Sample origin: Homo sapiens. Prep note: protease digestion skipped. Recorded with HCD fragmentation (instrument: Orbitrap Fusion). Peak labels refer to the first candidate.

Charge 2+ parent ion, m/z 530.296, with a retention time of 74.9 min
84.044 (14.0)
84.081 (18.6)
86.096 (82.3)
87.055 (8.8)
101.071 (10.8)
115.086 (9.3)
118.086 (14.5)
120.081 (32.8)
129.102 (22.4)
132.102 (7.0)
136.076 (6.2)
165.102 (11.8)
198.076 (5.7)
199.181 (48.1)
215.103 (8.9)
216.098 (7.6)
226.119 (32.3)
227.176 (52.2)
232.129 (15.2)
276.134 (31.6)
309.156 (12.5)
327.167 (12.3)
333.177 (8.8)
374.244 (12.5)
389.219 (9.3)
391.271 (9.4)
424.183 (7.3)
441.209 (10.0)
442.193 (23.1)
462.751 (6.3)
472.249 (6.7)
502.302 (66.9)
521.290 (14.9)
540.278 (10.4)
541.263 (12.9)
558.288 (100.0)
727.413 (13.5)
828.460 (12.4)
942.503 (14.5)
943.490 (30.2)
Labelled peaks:
m/z 118.09: y1
m/z 232.13: y2
m/z 333.18: y3
m/z 558.29: y5
m/z 227.18: b2
m/z 374.24: b3
m/z 502.30: b4
m/z 727.41: b6
m/z 828.46: b7
m/z 942.50: b8
m/z 215.10: y2-NH3
m/z 540.28: y5-H2O
m/z 541.26: y5-NH3
m/z 199.18: a2
m/z 521.29: precursor-H2O²⁺
m/z 216.10: int TN
m/z 226.12: int QP
m/z 276.13: int FQ
m/z 309.16: int PQT-H2O
m/z 327.17: int PQT
m/z 389.22: int LFQ
m/z 441.21: int PQTN
m/z 84.04: Imm-Q-NH3
m/z 86.10: Imm-L/I
m/z 87.06: Imm-N
m/z 101.07: Imm-Q
m/z 120.08: Imm-F
Best match: ILFQPQTNV
Probability: 99%
Formula: C49H78N12O14
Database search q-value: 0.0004
Protein: Protein transport protein Sec24D (SEC24D, O94855)
Protein's organism: Homo sapiens
Precursor neutral mass: 1058.577 Da
Order not shown by the fragments: P5-Q6